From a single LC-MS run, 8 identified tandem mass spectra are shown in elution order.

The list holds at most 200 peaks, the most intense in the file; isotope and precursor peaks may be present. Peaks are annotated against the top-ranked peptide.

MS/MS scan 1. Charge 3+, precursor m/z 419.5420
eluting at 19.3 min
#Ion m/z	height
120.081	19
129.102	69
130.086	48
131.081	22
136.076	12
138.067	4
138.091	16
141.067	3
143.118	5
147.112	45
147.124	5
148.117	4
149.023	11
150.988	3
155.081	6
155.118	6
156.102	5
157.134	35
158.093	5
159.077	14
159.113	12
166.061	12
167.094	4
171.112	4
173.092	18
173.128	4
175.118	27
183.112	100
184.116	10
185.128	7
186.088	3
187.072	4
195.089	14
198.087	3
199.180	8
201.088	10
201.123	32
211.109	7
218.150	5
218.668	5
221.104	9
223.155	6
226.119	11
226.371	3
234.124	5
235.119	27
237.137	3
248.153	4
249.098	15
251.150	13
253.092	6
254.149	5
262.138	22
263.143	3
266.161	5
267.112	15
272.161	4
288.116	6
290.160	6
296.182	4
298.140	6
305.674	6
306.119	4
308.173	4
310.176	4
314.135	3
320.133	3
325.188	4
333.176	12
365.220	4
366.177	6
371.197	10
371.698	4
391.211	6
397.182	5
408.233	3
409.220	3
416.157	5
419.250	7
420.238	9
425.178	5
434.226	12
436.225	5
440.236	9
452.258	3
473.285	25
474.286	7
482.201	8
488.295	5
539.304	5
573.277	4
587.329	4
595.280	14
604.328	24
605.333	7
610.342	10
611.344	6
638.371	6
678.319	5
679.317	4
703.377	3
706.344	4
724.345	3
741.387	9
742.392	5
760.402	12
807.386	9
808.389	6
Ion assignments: 147.112 y1 +K; 262.138 y2 +D; 333.176 y3 +A; 167.094 y3++; 434.226 y4 +T; 604.328 y6 +GL; 741.387 y7 +H; 371.197 y7++; 129.102 y1-H2O; 130.086 y1-NH3; 211.109 b2-H2O; 298.140 b3-H2O; 201.123 a2; 254.149 int(GLT-H2O); 272.161 int(GLT); 288.116 int(SAE); 308.173 int(HGL); 409.220 int(HGLT); 425.178 int(SAEH); 148.117 y1 13C; 263.143 y2 13C; 371.698 y7++ 13C; 605.333 y6 13C; 742.392 y7 13C
Sequence: EVSAEHGLTADK (0.99)

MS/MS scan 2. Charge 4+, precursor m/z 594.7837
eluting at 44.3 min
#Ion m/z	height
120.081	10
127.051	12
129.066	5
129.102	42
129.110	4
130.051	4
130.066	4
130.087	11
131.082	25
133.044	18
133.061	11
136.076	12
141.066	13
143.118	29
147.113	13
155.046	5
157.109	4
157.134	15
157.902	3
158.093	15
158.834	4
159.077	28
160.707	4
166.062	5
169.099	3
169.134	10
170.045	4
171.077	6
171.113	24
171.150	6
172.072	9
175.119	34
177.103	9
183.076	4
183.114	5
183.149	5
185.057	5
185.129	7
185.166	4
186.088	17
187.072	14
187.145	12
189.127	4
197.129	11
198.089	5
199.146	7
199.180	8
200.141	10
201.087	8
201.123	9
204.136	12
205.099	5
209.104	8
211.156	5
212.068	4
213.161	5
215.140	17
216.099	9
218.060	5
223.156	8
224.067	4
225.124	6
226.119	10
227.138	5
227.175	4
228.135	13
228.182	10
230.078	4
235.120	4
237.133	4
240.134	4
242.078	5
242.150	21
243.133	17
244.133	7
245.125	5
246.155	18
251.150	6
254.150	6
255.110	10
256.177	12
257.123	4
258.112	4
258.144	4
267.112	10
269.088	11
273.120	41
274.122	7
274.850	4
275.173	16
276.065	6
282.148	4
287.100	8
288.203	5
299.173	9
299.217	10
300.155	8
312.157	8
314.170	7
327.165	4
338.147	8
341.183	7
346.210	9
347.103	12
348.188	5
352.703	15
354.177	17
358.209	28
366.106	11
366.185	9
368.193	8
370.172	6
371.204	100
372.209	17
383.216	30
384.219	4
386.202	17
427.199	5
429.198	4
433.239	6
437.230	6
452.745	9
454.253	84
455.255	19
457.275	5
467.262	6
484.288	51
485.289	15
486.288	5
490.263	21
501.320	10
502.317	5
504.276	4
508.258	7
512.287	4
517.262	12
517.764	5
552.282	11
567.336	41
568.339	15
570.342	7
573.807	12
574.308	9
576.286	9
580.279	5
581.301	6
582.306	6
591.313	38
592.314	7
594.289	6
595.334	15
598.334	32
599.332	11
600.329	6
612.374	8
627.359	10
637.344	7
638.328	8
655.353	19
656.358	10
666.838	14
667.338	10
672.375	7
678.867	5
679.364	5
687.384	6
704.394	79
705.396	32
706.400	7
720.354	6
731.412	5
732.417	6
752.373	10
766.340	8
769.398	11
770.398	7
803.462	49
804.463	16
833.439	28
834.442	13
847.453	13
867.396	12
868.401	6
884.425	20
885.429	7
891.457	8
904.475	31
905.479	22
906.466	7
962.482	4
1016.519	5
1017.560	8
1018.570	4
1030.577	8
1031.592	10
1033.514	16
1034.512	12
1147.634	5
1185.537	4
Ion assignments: 175.119 y1 +R; 246.155 y2 +A; 383.216 y3 +H; 454.253 y4 +A; 567.336 y5 +I; 704.394 y6 +H; 352.703 y6++; 833.439 y7 +E; 904.475 y8 +A; 452.745 y8++; 1033.514 y9 +E; 517.262 y9++; 573.807 y10++ +L; 638.328 y11++ +E; 666.838 y12++ +G; 256.177 b2 +RV; 371.204 b3 +D; 484.288 b4 +L; 598.334 b5 +N; 655.353 b6 +G; 769.398 b7 +N; 884.425 b8 +D; 157.109 y1-H2O; 158.093 y1-NH3; 366.185 y3-NH3; 437.230 y4-NH3; 508.258 y9-H2O++; 120.081 b2-NH3++; 354.177 b3-NH3; 177.103 b3-H2O++; 467.262 b4-NH3; 581.301 b5-NH3; 637.344 b6-H2O; 752.373 b7-NH3; 867.396 b8-NH3; 228.182 a2; 627.359 a6; 157.134 int(IA-CO); 172.072 int(NG); 183.076 int(EA-H2O); 185.129 int(IA); 187.072 int(GE); 200.141 int(LN-CO); 201.087 int(EA); 209.104 int(AH); 215.140 int(EL-CO); 218.060 int(C[Carbamidomethyl]G); 223.156 int(HI-CO); 225.124 int(EL-H2O); 228.135 int(LN); 230.078 int(ND); 243.133 int(EL); 251.150 int(HI); 267.112 int(EH); 276.065 int(DC[Carbamidomethyl]); 282.148 int(GEL-H2O); 287.100 int(GND); 300.155 int(GEL); 314.170 int(LEA); 338.147 int(AEH); 347.103 int(C[Carbamidomethyl]GE); 429.198 int(GELE); 133.044 immonium C(cam); 372.209 b3 13C; 384.219 y3 13C; 455.255 y4 13C; 485.289 b4 13C; 486.288 b4 13C2; 517.764 y9++ 13C; 568.339 y5 13C; 574.308 y10++ 13C; 599.332 b5 13C; 656.358 b6 13C; 667.338 y12++ 13C; 705.396 y6 13C; 706.400 y6 13C2; 770.398 b7 13C; 834.442 y7 13C; 868.401 b8-NH3 13C; 885.429 b8 13C; 905.479 y8 13C; 1034.512 y9 13C
Sequence: RVDLNGNDC[Carbamidomethyl]GELEAEHIAHAR (0.99)
Probable co-eluting peptide: SAGGIVLTGSAAGK [z=2] - 147.113 y1; 159.077 b2; 204.136 y2; 216.099 b3; 273.120 b4; 275.173 y3; 346.210 y4; 386.202 b5; 433.239 y5; 490.263 y6; 591.313 y7; 803.462 y9

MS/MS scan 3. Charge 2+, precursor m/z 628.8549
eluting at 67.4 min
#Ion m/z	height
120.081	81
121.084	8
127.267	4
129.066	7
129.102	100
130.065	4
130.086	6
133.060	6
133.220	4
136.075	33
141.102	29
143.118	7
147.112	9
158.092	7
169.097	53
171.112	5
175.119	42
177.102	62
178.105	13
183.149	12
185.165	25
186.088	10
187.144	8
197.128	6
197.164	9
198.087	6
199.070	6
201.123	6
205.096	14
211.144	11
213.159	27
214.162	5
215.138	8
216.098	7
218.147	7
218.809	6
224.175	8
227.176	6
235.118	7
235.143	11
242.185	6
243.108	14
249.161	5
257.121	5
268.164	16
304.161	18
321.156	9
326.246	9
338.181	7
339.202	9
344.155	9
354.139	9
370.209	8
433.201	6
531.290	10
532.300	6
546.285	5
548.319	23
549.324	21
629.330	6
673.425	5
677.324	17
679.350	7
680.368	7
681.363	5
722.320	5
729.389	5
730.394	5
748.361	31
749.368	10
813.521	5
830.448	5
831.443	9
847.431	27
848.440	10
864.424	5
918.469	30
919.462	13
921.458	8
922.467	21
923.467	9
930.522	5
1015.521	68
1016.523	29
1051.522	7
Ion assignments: 175.119 y1 +R; 304.161 y2 +E; 433.201 y3 +E; 546.285 y4 +L; 677.324 y5 +M; 748.361 y6 +A; 847.431 y7 +V; 918.469 y8 +A; 1015.521 y9 +P; 242.185 b2 +KL; 158.092 y1-NH3; 224.175 b2-H2O; 268.164 int(PAV); 339.202 int(PAVA); 749.368 y6 13C; 848.440 y7 13C; 1016.523 y9 13C
Sequence: KLPAVAMLEER (0.99)

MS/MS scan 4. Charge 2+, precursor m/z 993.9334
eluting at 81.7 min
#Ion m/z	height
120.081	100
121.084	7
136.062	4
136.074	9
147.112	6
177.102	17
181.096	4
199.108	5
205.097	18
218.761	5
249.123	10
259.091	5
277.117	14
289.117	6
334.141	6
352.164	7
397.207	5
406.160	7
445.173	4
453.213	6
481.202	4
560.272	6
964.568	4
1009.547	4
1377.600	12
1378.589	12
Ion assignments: 147.112 y1 +K; 397.207 y3 +SY; 560.272 y4 +Y; 1377.600 y12; 205.097 b2 +FG; 352.164 b3 +F; 481.202 b4 +E; 177.102 a2; 453.213 a4; 181.096 int(PT-H2O); 199.108 int(PT); 249.123 int(FE-CO); 259.091 int(EE); 277.117 int(FE); 406.160 int(FEE); 120.081 immonium F; 136.074 immonium Y; 121.084 immonium F 13C
Sequence: FGFEEPTTSTNSEYSYK (0.90)

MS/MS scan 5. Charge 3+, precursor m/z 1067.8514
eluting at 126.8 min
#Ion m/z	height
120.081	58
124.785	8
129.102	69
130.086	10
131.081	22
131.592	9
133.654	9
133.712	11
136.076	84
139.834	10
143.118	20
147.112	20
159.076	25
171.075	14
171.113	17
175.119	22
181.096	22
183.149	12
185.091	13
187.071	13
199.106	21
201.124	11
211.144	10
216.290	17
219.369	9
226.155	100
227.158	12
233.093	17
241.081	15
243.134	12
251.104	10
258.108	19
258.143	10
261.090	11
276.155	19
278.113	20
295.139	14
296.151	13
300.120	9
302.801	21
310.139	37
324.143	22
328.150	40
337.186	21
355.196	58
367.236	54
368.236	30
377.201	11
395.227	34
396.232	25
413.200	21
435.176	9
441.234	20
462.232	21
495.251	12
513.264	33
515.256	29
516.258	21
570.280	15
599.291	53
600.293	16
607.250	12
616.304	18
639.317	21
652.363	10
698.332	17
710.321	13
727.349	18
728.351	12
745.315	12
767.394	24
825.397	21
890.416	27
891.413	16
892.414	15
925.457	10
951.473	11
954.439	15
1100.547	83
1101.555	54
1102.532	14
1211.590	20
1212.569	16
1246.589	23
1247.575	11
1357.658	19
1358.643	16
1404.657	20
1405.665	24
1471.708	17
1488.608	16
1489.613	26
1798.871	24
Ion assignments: 147.112 y1 +K; 276.155 y2 +E; 462.232 y3 +W; 599.291 y4 +H; 727.349 y5 +Q; 890.416 y6 +Y; 1100.547 y8 +PL; 1357.658 y10 +EQ; 159.076 b2 +SA; 513.264 b5 +PKE; 925.457 b9; 1404.657 b13; 129.102 y1-H2O; 130.086 y1-NH3; 258.143 y2-H2O; 710.321 y5-NH3; 1211.590 y9-NH3; 495.251 b5-H2O; 131.081 a2; 310.139 int(PTE-H2O); 328.150 int(PTE); 337.186 int(PKE-H2O); 355.196 int(PKE); 413.200 int(PSLD); 441.234 int(PTEI); 639.317 int(PLYQH); 652.363 int(PKEPSL); 698.332 int(PTEIEQ); 825.397 int(PLYQHW); 136.076 immonium Y; 600.293 y4 13C; 728.351 y5 13C; 891.413 y6 13C; 892.414 y6 13C2; 1101.555 y8 13C; 1405.665 b13 13C
Sequence: SAPKEPSLDTTYNPTEIEQPLYQHWEK (0.90)

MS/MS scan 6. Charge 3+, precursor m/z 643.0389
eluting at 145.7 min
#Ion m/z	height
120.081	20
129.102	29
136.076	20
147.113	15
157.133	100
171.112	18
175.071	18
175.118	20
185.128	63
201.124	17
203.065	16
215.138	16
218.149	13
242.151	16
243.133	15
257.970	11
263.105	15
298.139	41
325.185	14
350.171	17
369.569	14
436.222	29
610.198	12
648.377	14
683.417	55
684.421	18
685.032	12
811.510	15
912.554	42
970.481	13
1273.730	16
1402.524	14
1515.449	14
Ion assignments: 175.118 y1 +R; 683.417 y6; 811.510 y7 +K; 912.554 y8 +T; 1273.730 y11 +DFV; 185.128 b2 +AL; 157.133 a2; 171.112 int(LG); 201.124 int(VT); 215.138 int(LE-CO); 242.151 int(QL); 243.133 int(LE); 120.081 immonium F; 684.421 y6 13C
Sequence: ALELGAVDFVTKPQLGLR (0.90)

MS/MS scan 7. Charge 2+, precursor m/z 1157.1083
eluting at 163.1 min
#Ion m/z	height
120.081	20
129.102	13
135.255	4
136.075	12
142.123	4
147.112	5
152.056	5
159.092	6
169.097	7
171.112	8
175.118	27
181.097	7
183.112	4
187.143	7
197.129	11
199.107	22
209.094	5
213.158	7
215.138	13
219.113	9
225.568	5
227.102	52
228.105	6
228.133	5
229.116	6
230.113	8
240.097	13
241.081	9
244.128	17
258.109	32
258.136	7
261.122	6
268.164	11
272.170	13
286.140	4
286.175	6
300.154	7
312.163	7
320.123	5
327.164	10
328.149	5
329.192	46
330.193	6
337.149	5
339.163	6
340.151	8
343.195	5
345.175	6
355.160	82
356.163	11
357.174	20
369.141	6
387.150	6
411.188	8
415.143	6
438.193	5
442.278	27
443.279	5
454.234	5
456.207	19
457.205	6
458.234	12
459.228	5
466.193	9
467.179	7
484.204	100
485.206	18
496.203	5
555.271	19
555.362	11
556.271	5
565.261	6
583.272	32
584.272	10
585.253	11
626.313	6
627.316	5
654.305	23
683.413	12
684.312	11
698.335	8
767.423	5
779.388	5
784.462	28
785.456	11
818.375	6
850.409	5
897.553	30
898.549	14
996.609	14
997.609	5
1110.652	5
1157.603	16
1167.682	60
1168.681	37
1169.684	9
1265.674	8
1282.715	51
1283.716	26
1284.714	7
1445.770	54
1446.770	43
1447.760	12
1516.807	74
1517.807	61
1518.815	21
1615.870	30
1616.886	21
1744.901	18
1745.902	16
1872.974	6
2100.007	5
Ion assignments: 175.118 y1 +R; 272.170 y2 +P; 329.192 y3 +G; 442.278 y4 +L; 555.362 y5 +I; 683.413 y6 +Q; 784.462 y7 +T; 897.553 y8 +L; 996.609 y9 +V; 1110.652 y10 +N; 1167.682 y11 +G; 1282.715 y12 +D; 1445.770 y13 +Y; 1516.807 y14 +A; 1615.870 y15 +V; 1744.901 y16 +E; 1872.974 y17 +Q; 215.138 b2 +IT; 698.335 b6; 312.163 y3-NH3; 1265.674 y12-NH3; 197.129 b2-H2O; 779.388 b7-H2O; 187.143 a2; 171.112 int(VA); 181.097 int(TP-H2O); 199.107 int(TP); 213.158 int(VL); 227.102 int(PE); 229.116 int(EV); 230.113 int(TQ); 240.097 int(EQ-H2O); 258.109 int(EQ); 268.164 int(LGP); 300.154 int(EVA); 328.149 int(TPE); 337.149 int(PEQ-H2O); 339.163 int(QEV-H2O); 343.195 int(LTQ); 355.160 int(PEQ); 357.174 int(QEV); 369.141 int(EQE-H2O); 387.150 int(EQE); 456.207 int(TPEQ); 484.204 int(PEQE); 583.272 int(PEQEV); 654.305 int(PEQEVA); 136.075 immonium Y; 228.105 int(PE) 13C; 330.193 y3 13C; 356.163 int(PEQ) 13C; 443.279 y4 13C; 485.206 int(PEQE) 13C; 584.272 int(PEQEV) 13C; 898.549 y8 13C; 997.609 y9 13C; 1168.681 y11 13C; 1169.684 y11 13C2; 1283.716 y12 13C; 1284.714 y12 13C2; 1446.770 y13 13C; 1517.807 y14 13C; 1518.815 y14 13C2; 1616.886 y15 13C; 1745.902 y16 13C
Sequence: ITPEQEVAYDGNVLTQILGPR (0.99)

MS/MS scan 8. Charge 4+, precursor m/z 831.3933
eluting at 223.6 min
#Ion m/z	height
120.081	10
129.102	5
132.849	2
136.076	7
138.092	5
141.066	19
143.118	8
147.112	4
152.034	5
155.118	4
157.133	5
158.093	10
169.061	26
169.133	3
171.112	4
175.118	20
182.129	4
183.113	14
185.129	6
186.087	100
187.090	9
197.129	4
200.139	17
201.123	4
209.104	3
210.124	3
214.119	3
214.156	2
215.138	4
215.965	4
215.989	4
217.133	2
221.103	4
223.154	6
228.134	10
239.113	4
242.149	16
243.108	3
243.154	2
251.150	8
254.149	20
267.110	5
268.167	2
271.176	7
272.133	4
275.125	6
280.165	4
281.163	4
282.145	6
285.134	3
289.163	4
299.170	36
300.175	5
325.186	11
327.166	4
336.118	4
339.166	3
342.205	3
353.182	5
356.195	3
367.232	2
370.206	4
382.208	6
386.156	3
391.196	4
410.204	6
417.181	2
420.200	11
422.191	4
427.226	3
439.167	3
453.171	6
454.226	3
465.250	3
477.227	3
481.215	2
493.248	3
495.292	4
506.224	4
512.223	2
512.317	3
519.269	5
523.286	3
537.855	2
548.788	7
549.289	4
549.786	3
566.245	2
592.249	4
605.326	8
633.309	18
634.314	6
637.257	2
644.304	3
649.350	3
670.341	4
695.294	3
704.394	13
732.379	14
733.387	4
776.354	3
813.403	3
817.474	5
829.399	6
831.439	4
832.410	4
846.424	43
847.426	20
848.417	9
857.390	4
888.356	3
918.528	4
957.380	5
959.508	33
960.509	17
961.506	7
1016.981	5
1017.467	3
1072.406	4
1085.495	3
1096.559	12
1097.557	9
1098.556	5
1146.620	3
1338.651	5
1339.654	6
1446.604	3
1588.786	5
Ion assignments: 175.118 y1 +R; 289.163 y2 +N; 420.200 y3 +M; 519.269 y4 +V; 633.309 y5 +N; 732.379 y6 +V; 846.424 y7 +N; 959.508 y8 +L; 1096.559 y9 +H; 548.788 y9++; 1338.651 y12 +GGQ; 848.417 y15++ +DIE; 1016.981 y18++ +HEA; 1085.495 y19++ +H; 186.087 b2 +AN; 299.170 b3 +L; 370.206 b4 +A; 427.226 b5 +G; 272.133 y2-NH3; 829.399 y7-NH3; 169.061 b2-NH3; 281.163 b3-H2O; 282.145 b3-NH3; 353.182 b4-NH3; 410.204 b5-NH3; 523.286 b6-NH3; 158.093 a2; 271.176 a3; 143.118 int(GL-CO); 157.133 int(LA-CO); 171.112 int(GL); 185.129 int(LA); 200.139 int(NL-CO); 214.119 int(NV); 223.154 int(HL-CO); 228.134 int(NL); 239.113 int(HE-CO); 242.149 int(LAG); 243.108 int(GGQ); 251.150 int(HL); 267.110 int(HE); 275.125 int(HH); 285.134 int(FH); 336.118 int(DGY); 356.195 int(NLAG); 417.181 int(GLMD); 422.191 int(FHH); 453.171 int(HEAD); 493.248 int(QHLN); 120.081 immonium F; 136.076 immonium Y; 187.090 b2 13C; 243.154 int(LAG) 13C; 300.175 b3 13C; 549.289 y9++ 13C; 549.786 y9++ 13C2; 634.314 y5 13C; 733.387 y6 13C; 847.426 y7 13C; 960.509 y8 13C; 961.506 y8 13C2; 1097.557 y9 13C; 1098.556 y9 13C2; 1339.654 y12 13C
Sequence: ANLAGLMDGYFHHEADIEGGQHLNVNVMNR (0.99)

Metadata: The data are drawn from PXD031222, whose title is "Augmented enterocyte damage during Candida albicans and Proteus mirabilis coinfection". Species in the dataset: Candida albicans and Proteus mirabilis HI4320. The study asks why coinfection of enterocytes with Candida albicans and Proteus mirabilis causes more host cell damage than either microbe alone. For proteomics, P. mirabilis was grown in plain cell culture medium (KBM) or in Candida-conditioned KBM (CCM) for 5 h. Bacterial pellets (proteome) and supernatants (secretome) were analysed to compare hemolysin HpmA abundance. The sample: strain: HI4320; medium: KBM cell culture medium; treatment: none (unconditioned medium); time: 5 h. The digesting enzyme was trypsin. The measurements were made on Q Exactive HF.